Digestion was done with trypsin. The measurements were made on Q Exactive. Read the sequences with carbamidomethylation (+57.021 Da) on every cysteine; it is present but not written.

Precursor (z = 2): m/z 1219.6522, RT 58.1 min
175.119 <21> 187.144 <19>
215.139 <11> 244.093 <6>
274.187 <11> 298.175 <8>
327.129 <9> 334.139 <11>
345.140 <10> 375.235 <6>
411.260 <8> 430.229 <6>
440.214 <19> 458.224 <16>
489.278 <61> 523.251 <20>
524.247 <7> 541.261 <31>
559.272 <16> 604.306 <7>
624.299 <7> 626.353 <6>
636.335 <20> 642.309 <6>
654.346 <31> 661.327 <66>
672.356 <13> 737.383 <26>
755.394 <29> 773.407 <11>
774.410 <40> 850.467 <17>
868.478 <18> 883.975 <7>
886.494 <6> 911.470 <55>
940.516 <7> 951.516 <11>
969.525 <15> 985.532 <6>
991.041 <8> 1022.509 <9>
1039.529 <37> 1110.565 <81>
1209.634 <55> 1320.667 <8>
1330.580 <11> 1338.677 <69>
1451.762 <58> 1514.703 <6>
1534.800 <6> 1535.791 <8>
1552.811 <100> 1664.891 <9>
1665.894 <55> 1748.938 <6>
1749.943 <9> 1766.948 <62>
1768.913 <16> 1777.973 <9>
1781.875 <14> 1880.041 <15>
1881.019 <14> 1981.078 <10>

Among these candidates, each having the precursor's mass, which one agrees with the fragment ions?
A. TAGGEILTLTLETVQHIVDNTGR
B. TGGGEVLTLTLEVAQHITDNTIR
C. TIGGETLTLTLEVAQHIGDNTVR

Option C: TIGGETLTLTLEVAQHIGDNTVR.

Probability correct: 0.99
Explained peaks: 1552.811 y14, 1110.565 y10, 1338.677 y12, 661.327 y6, 1766.948 y16, 489.278 y4, 1451.762 y13, 911.470 y8, 1209.634 y11, 1665.894 y15, 774.410 y7, 1039.529 y9, 541.261 b6-H2O, 654.346 b7-H2O, 755.394 b8-H2O, 175.119 y1, 187.144 a2, 440.214 b5-H2O, 868.478 b9-H2O, 559.272 b6, 458.224 b5, 1880.041 y17, 969.525 b10-H2O, 672.356 b7, 773.407 b8, 215.139 b2, 274.187 y2, 1981.078 y18, 345.140 internal GGET, 1022.509 y9-NH3, 1777.973 b17, 1749.943 y16-H2O M+1, 1664.891 b16, 991.041 y18(2+), 1535.791 y14-NH3, 1320.667 y12-H2O, 883.975 y16(2+), 604.306 y5, 940.516 y17(2+), 886.494 b9, 430.229 a5, 1748.938 y16-H2O, 244.093 internal GGE, 375.235 y3, 1534.800 y14-H2O